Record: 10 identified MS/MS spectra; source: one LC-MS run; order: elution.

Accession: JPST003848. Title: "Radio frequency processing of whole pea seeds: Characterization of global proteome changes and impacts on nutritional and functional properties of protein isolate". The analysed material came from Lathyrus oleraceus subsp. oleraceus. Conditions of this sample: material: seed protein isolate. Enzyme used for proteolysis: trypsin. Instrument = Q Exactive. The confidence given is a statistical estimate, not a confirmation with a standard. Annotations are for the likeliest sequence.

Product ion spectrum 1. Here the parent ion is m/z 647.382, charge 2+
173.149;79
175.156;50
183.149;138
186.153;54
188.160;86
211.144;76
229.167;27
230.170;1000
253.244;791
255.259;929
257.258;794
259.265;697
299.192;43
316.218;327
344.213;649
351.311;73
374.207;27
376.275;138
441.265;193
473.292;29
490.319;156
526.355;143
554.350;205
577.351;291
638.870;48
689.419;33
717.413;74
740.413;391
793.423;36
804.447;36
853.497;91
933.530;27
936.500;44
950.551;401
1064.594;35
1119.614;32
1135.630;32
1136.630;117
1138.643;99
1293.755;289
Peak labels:
376.275  y1
490.319  y2
577.351  y3
740.413  y4
853.497  y5
950.551  y6
344.213  b1
441.265  b2
554.350  b3
717.413  b4
804.447  b5
473.292  y2-NH3
933.530  y6-NH3
316.218  a1
526.355  a3
689.419  a4
638.870  p-NH3++
1293.755  p
374.207  internal-PIY
230.170  whole tag
Possible sequences:
1. (tmt)-NPIYSNK(tmt): 0.99

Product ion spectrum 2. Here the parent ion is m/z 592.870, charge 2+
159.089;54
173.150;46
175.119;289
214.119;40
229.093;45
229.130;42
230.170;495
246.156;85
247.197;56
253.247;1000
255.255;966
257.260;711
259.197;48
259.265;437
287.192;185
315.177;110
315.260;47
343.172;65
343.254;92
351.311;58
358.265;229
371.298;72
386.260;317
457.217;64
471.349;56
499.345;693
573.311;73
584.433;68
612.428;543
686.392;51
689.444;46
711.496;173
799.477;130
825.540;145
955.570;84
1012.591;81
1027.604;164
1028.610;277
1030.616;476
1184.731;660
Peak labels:
175.119  y1
246.156  y2
573.311  y5
686.392  y6
799.477  y7
287.192  b1
386.260  b2
499.345  b3
612.428  b4
711.496  b5
825.540  b6
229.130  y2-NH3
343.172  y3-NH3
457.217  y4-NH3
259.197  a1
358.265  a2
471.349  a3
584.433  a4
1184.731  p
230.170  whole tag
Possible sequences:
1. (tmt)-GVLIVNNAR: 0.99

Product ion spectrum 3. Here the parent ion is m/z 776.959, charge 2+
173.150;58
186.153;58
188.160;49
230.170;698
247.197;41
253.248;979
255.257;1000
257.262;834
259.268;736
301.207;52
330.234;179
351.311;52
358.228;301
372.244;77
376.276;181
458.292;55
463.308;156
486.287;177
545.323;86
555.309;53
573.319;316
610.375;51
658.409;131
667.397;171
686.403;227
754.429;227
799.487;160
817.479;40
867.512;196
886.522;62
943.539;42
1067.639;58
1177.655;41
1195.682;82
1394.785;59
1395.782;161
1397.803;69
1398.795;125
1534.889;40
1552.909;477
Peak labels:
376.276  y1
463.308  y2
301.207  b1
372.244  b2
817.479  b6
1552.909  p
230.170  whole tag
Possible sequences:
1. (tmt)-AAIANFVSSSK(tmt): 0.90

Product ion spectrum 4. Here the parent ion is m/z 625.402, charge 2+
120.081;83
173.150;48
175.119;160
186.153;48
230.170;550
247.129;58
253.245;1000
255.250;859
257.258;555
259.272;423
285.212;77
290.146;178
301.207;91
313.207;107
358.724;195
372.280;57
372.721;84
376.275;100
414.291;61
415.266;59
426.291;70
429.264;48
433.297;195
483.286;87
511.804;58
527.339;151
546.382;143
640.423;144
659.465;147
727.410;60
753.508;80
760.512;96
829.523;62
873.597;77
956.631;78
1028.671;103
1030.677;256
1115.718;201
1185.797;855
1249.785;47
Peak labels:
376.275  y1
433.297  y2
546.382  y3
659.465  y4
760.512  y5
873.597  y6
426.291  b2-CH4SO
527.339  b3-CH4SO
640.423  b4-CH4SO
753.508  b5-CH4SO
230.170  whole tag
Possible sequences:
1. (tmt)-M(ox)LTLLGK(tmt): 0.90

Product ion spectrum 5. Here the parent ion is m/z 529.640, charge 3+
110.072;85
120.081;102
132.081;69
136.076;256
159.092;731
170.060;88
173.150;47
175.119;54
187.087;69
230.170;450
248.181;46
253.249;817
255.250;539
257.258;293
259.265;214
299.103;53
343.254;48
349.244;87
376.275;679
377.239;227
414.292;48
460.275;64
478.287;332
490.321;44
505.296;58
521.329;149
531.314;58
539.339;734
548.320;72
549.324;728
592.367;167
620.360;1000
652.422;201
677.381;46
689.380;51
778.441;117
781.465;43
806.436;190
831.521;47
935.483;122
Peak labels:
376.275  y1
539.339  y2
652.422  y3
781.465  y4
377.239  b1
478.287  b2
549.324  b3
620.360  b4
806.436  b5
935.483  b6
460.275  b2-H2O
531.314  b3-H2O
349.244  a1
521.329  a3
592.367  a4
778.441  a5
120.081  immonium F
136.076  immonium Y
159.092  immonium W
230.170  whole tag
Possible sequences:
1. (tmt)-FTAAWELYK(tmt): 0.99

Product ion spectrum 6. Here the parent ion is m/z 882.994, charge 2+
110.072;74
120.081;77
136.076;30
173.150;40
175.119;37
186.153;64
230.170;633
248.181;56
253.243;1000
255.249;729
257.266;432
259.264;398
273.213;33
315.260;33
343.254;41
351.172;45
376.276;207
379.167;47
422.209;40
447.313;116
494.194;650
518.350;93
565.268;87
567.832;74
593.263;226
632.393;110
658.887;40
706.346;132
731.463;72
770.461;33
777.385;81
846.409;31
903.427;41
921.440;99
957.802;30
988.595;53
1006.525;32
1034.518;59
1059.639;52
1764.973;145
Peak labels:
376.276  y1
447.313  y2
518.350  y3
632.393  y4
731.463  y5
988.595  y8
1059.639  y9
379.167  b1
494.194  b2
593.263  b3
706.346  b4
777.385  b5
921.440  b7
1034.518  b8
846.409  b6-H2O
903.427  b7-H2O
351.172  a1
565.268  a3
1006.525  a8
1764.973  p
230.170  whole tag
Possible sequences:
1. [+229.1629]-C[+45.9877]DVIASGIVNAAK[+229.1629]: 0.90

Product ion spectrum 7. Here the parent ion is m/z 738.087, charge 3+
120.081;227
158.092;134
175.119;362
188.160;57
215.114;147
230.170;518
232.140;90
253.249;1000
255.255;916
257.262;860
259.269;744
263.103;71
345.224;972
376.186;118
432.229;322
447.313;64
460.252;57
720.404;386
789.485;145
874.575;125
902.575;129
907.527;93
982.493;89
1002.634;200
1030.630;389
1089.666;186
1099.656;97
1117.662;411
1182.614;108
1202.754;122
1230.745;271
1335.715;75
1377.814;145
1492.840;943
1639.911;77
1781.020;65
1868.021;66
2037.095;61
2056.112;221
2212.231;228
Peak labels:
175.119  y1
232.140  y2
345.224  y3
460.252  y4
720.404  y6
982.493  y8
1182.614  y10
1781.020  y13
432.229  b2
789.485  b3
902.575  b4
1030.630  b5
1117.662  b6
1230.745  b7
1377.814  b8
1492.840  b9
1639.911  b10
1868.021  b12
158.092  y1-NH3
215.114  y2-NH3
1099.656  b6-H2O
874.575  a4
1002.634  a5
1089.666  a6
1202.754  a7
2212.231  p
263.103  internal-FD
376.186  internal-LFD
120.081  immonium F
230.170  whole tag
Possible sequences:
1. (tmt)-SDK(tmt)LQSLFDFIDIGR: 0.99

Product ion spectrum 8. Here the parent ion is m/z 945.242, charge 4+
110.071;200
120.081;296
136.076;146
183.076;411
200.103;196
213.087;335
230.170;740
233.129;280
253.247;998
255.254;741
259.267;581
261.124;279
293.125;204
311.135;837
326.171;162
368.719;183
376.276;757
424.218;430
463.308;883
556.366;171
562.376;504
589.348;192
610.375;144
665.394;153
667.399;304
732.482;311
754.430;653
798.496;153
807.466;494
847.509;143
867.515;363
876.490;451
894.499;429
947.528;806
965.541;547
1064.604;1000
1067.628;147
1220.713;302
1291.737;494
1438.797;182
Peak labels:
376.276  y1
463.308  y2
562.376  y3
732.482  y5
847.509  y6
1220.713  y9
665.394  b4
368.719  b5++
807.466  b6
894.499  b7
965.541  b8
1064.604  b9
589.348  b10++
1291.737  b11
1438.797  b12
876.490  b7-H2O
947.528  b8-H2O
200.103  internal-QA
213.087  internal-PD
233.129  internal-PY-CO
261.124  internal-PY
326.171  internal-PDI
110.071  immonium H
120.081  immonium F
136.076  immonium Y
230.170  whole tag
Possible sequences:
1. [+229.1629]-VQAHAASAVLNFSENC[+45.9877]TPDILTPYLDGIVSK[+229.1629]: 0.90

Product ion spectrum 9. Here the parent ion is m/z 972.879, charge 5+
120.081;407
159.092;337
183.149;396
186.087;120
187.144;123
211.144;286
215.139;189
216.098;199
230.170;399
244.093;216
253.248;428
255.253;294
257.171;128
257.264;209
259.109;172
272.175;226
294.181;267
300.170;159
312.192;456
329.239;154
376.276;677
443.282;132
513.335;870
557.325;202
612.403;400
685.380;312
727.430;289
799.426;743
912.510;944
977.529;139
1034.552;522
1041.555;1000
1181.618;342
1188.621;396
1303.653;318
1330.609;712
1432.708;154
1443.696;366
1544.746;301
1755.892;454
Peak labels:
376.276  y1
513.335  y2
257.171  y2++
612.403  y3
727.430  y4
977.529  y6
1034.552  y7
1181.618  y8
1330.609  y9
1443.696  y10
1544.746  y11
329.239  b1
443.282  b2
557.325  b3
685.380  b4
799.426  b5
912.510  b6
1041.555  b7
1188.621  b8
1303.653  b9
183.149  internal-PI-CO
186.087  internal-QG
187.144  internal-IT-CO
211.144  internal-PI
215.139  internal-IT
216.098  internal-QS
244.093  internal-DQ
272.175  internal-WI-CO
294.181  internal-PIT-H2O
300.170  internal-WI
312.192  internal-PIT
120.081  immonium F
159.092  immonium W
230.170  whole tag
Possible sequences:
1. [+229.1629]-VNNQNLEFDQSQFLSSGAQGEGQWIVPITLC[+45.9877]FGSYDVHK[+229.1629]: 0.90

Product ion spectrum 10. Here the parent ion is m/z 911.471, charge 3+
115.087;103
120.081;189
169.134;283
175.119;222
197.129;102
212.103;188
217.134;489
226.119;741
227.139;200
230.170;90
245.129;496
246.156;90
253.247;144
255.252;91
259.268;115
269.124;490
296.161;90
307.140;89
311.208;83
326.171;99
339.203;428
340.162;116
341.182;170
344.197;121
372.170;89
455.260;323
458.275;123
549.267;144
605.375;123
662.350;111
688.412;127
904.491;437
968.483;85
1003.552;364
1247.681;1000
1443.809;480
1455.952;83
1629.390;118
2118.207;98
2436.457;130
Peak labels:
175.119  y1
246.156  y2
605.375  y5
968.483  y8
227.139  b2
341.182  b3
688.412  y6-CH4SO
904.491  y8-CH4SO
1003.552  y9-CH4SO
1247.681  y11-CH4SO
549.267  b5-NH3
662.350  b6-NH3
120.081  immonium F
Possible sequences:
1. (ac)-ALNPQLFPNGMPVPFVSEM(ox)FVLAR: 0.85